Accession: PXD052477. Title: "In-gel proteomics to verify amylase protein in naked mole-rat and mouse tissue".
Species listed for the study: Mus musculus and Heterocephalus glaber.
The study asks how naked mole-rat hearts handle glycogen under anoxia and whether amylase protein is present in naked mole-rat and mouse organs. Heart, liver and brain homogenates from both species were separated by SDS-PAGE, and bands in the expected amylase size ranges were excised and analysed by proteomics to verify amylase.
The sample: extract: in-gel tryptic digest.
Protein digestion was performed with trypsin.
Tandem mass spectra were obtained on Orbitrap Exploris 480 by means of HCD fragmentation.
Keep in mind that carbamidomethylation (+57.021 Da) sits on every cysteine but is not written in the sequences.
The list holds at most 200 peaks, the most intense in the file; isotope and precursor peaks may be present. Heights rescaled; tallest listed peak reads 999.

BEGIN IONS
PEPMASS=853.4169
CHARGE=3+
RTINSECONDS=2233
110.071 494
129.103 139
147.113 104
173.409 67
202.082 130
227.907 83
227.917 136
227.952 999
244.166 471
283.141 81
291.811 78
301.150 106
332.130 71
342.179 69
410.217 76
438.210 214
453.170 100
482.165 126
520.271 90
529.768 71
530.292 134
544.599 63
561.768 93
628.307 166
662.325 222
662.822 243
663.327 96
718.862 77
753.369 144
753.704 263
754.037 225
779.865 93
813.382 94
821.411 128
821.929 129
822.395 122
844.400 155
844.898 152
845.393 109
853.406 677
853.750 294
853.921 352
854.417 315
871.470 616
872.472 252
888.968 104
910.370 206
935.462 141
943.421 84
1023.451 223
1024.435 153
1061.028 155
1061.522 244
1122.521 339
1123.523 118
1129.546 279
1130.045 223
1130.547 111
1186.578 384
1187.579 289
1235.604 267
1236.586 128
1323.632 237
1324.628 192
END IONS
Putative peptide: NSVHGDGDQLVIHGEEPPFTNAPK (prob. 99%)
Chemical formula: C111H168N32O38 | Calculated monoisotopic mass: 2557.2197 Da | Error: +3.6 ppm | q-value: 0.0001 | Source protein: Tissue factor (F3, P20352)
Assigned peaks: 110.071 -> H immonium | 129.103 -> y1-H2O+ | 147.113 -> y1+ | 202.082 -> b2+ | 244.166 -> y2+ | 283.141 -> b3-H2O+ | 301.150 -> b3+ | 342.179 -> internal PPF | 410.217 -> a4+ | 438.210 -> b4+ | 453.170 -> internal HGEE | 530.292 -> y5+ | 561.768 -> b11++ | 628.307 -> internal PPFTNA | 662.325 -> y12++ | 662.822 -> y12++ iso1 | 663.327 -> y12++ iso2 | 718.862 -> y13++ | 753.369 -> y21+++ | 753.704 -> y21+++ iso1 | 754.037 -> y21+++ iso2 | 779.865 -> b15++ | 844.400 -> b16++ | 844.898 -> b16++ iso1 | 845.393 -> b16++ iso2 | 871.470 -> y8+ | 872.472 -> y8+ iso1 | 888.968 -> y16++ | 910.370 -> b9+ | 1023.451 -> b10+ | 1061.028 -> y20++ | 1061.522 -> y20++ iso1 | 1122.521 -> b11+ | 1123.523 -> b11+ iso1 | 1129.546 -> y10+ | 1130.547 -> y10+ iso1 | 1186.578 -> y11+ | 1187.579 -> y11+ iso1 | 1235.604 -> b12+ | 1323.632 -> y12+ | 1324.628 -> y12+ iso1